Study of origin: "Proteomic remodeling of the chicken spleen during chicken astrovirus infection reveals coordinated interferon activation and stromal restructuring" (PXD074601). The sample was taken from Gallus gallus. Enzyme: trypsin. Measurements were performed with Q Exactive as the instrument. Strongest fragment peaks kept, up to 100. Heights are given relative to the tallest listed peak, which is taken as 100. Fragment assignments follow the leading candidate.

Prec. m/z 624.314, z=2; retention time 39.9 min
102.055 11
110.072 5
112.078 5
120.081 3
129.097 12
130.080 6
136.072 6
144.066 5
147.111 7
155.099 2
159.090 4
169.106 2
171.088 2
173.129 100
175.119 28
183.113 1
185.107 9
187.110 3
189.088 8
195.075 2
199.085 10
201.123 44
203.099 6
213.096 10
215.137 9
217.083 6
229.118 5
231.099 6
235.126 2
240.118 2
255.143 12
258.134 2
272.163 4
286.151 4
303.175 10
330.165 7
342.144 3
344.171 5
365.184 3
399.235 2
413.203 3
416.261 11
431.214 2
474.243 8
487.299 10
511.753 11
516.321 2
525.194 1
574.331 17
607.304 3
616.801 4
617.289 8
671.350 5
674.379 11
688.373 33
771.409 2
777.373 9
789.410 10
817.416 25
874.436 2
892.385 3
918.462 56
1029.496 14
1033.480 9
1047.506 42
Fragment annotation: 175.119 y1 | 303.175 y2 | 416.261 y3 | 487.299 y4 | 574.331 y5 | 688.373 y6 | 817.416 y7 | 918.462 y8 | 1047.506 y9 | 201.123 b2 | 330.165 b3 | 431.214 b4 | 286.151 y2-NH3 | 399.235 y3-NH3 | 671.350 y6-NH3 | 1029.496 y9-H2O | 183.113 b2-H2O | 413.203 b4-H2O | 173.129 a2 | 231.099 int. ET | 272.163 int. SAL | 102.055 Imm-E
Sequence: SLETENSALQR [0.99]
Chemical formula: C50H86N16O21
Calculated monoisotopic mass: 1246.6153 Da
Bonds covered: 9 of 10
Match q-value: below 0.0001
Protein: Lamin-B1 (LMNB1, P14731)
Residues: 51-61
Neutral mass: 1246.613 Da
Order not fixed by the main ion series: S1-L2